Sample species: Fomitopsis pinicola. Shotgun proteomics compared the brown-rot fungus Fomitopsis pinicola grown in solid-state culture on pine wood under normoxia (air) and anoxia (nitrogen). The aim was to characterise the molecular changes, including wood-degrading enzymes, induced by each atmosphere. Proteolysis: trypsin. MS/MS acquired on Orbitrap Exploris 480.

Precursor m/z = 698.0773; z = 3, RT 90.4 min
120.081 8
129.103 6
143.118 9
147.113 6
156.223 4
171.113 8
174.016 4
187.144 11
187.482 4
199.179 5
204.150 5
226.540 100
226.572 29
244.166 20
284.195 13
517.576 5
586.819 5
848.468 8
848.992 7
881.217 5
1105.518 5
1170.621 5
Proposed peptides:
1) GLLLASIRDPNPVIFLEPK 90%
Modified residues: none; Formula: C98H162N24O26; Calculated monoisotopic mass: 2091.2092 Da; Precursor mass error: +0.4 ppm; Explained intensity: 28%; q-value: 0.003; Order taken from the database: G1-L2, A5-E17
Peak labels: {"y1": 147.113, "y2": 244.166, "y15 2+": 848.468, "b2": 171.113, "b3": 284.195, "y1-H2O": 129.103, "a2": 143.118, "imm F": 120.081}